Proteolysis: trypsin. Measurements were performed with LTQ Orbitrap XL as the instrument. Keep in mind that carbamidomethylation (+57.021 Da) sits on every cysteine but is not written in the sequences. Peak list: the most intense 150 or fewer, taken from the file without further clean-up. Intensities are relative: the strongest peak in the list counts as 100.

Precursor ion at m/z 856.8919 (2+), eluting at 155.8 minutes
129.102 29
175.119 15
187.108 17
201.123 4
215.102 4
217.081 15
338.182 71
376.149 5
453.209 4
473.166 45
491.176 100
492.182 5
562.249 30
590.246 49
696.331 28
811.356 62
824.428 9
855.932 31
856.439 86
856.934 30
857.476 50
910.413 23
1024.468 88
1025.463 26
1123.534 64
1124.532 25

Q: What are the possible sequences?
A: (pyro)-QYTDVVNVDSGVDYR [0.99]

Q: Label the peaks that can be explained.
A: 175.12 -> y1; 187.11 -> internal DV-CO; 215.10 -> internal DV; 217.08 -> internal TD; 338.18 -> y2; 376.15 -> b3; 453.21 -> y3; 473.17 -> b4-H2O; 491.18 -> b4; 492.18 -> b4 13C; 562.25 -> a5; 590.25 -> b5; 696.33 -> y6; 811.36 -> y7; 1024.47 -> y9; 1025.46 -> y9 13C; 1123.53 -> y10; 1124.53 -> y10 13C

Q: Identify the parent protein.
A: Cell division protein ZapE (zapE, Q88NA0), residues 188 to 202.

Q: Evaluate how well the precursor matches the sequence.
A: With a calculated m/z of 856.8917, the error comes to +0.2 ppm.

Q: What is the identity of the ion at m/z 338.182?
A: Ion: y2. m/z: 338.182. Corresponds to the last 2 residues (YR), charge 1+.

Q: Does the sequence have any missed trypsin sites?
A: No missed cleavages.